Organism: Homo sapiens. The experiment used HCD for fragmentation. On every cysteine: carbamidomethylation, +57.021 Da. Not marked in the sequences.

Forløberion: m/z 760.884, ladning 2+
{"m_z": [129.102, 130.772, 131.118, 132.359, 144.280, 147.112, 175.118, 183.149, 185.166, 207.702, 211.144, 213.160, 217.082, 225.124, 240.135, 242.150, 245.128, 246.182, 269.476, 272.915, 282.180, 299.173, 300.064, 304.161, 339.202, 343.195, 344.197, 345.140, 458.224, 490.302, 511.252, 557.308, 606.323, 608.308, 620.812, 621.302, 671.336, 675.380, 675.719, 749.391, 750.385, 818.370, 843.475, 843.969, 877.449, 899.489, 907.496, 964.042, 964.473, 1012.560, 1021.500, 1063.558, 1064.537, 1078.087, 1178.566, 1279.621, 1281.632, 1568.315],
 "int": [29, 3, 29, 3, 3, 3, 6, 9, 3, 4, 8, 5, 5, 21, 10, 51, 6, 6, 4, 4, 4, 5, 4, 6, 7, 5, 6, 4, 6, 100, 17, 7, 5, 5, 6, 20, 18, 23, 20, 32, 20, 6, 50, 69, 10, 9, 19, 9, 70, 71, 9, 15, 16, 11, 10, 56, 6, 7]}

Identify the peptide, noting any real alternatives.
LQTDVSQGSDPFVK
Chance of being right: 0.99

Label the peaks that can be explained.
147.112 y1, 246.182 y2, 490.302 y4, 749.391 y7, 877.449 y8, 964.473 y9, 1063.558 y10, 1178.566 y11, 1279.621 y12, 242.150 b2, 343.195 b3, 458.224 b4, 129.102 y1-18, 225.124 b2-17, 344.197 PFV internal, 345.140 QTD internal

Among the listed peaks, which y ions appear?
y1, y2, y4, y7, y8, y9, y10, y11 and y12.